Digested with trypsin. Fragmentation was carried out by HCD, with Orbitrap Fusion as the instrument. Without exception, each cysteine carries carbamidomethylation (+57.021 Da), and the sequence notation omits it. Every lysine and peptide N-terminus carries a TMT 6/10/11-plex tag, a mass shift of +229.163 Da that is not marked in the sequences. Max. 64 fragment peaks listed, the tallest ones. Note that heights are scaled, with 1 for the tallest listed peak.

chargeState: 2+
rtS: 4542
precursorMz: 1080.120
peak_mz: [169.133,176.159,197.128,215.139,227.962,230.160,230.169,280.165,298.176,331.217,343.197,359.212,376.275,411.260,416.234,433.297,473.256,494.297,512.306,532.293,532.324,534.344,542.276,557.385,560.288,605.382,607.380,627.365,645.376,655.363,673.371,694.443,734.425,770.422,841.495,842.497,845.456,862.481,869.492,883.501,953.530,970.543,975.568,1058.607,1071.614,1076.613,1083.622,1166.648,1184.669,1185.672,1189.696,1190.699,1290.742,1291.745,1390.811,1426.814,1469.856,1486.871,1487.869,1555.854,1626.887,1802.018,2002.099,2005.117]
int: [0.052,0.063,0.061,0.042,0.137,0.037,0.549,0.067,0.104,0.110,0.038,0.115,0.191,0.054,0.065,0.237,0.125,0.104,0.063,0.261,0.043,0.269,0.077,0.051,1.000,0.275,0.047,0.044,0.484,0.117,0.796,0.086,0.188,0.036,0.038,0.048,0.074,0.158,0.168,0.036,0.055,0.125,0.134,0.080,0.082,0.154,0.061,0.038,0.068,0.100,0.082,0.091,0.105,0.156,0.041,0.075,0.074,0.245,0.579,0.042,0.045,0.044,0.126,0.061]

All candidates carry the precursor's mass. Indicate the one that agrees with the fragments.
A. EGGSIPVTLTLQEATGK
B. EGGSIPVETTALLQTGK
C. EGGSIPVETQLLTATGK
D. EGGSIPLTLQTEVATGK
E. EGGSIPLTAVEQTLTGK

Answer: A
Counting the matched b and y ions gives 21 for A, 12 for B, 13 for C, 12 for D and 11 for E.

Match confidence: confident, 99%
Assigned peaks: 169.13 (internal PV-CO), 197.13 (internal PV), 215.14 (internal TL), 230.17 (cleaved tag), 280.17 (internal SIP-H2O), 298.18 (internal SIP), 331.22 (a1), 343.20 (internal TLQ), 359.21 (b1), 376.28 (y1), 411.26 (internal IPVT), 416.23 (b2), 433.30 (y2), 473.26 (b3), 512.31 (internal PVTLT), 532.29 (a4), 534.34 (y3), 542.28 (b4-H2O), 560.29 (b4), 605.38 (y4), 645.38 (a5), 655.36 (b5-H2O), 673.37 (b5), 734.43 (y5), 770.42 (b6), 841.50 (a7), 845.46 (y6-NH3), 862.48 (y6), 869.49 (b7), 970.54 (b8), 975.57 (y7), 1058.61 (y8-H2O), 1071.61 (prec-NH3++), 1076.61 (y8), 1083.62 (b9), 1184.67 (b10), 1185.67 (b10 isotope), 1189.70 (y9), 1190.70 (y9 isotope), 1290.74 (y10), 1291.75 (y10 isotope), 1486.87 (y12)